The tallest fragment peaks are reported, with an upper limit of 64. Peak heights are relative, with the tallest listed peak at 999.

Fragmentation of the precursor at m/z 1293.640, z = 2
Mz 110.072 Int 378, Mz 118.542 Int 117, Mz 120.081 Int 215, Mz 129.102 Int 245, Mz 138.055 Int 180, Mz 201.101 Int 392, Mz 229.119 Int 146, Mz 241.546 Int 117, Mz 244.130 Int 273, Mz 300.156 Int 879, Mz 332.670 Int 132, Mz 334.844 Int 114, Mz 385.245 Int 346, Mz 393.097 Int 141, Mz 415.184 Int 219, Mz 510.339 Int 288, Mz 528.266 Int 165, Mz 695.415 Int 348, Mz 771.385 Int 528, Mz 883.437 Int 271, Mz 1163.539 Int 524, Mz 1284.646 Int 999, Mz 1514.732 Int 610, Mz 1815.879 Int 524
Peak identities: 510.339 -> y4; 695.415 -> y6 +AN; 1514.732 -> y13; 1815.879 -> y16 +GML; 300.156 -> b3 +LAD; 528.266 -> b5 +ID; 771.385 -> b7 +KD; 129.102 -> y1-H2O; 1284.646 -> precursor-H2O++; 229.119 -> int DI; 244.130 -> int DK; 415.184 -> int ADID; 110.072 -> H immonium; 120.081 -> F immonium
Top candidate: LADIDKDGMLDDEEFALANHLIK (fairly high)
Backbone bonds with an ion: 6 of 22
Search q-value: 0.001
Observed mass: 2585.265 Da

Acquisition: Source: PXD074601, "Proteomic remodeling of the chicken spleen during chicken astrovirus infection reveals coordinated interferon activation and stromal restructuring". The specimen is from Gallus gallus. Experimental condition: strain: specific-pathogen-free White Leghorn; material: spleen; time: 4 days post-infection. The sample was digested using trypsin. Note that the instrument was Q Exactive.